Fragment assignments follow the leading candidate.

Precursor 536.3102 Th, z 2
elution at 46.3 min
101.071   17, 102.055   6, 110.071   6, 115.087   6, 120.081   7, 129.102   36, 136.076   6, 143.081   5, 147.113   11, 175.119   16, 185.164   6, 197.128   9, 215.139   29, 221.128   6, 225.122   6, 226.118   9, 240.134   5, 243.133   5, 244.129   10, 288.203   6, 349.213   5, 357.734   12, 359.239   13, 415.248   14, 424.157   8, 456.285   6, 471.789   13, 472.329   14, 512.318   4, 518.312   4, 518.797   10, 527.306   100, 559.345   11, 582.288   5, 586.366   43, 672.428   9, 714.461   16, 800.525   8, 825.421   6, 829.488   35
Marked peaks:
175.119 y1 +R
288.203 y2 +L
359.239 y3 +A
586.366 y5 +NL
714.461 y6 +K
357.734 y6++
829.488 y7 +D
415.248 y7++
471.789 y8++ +L
243.133 b2 +EL
225.122 b2-H2O
582.288 b5-H2O
102.055 a1
215.139 a2
527.306 parent-H2O++
244.129 internal DK
Proposed peptide: ELDKNLALR
Estimated probability: 0.99
Calculated monoisotopic mass: 1070.6084 Da; Error: -2.4 ppm; Backbone bonds with an ion: 7 of 8; Neutral mass: 1070.606 Da; Stretches of unproven order: N5-L6

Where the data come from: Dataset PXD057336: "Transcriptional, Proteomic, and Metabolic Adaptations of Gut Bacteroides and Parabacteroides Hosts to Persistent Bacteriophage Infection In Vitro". The protease used was trypsin. For these measurements the instrument was Orbitrap Exploris 480 and fragmentation was done by HCD.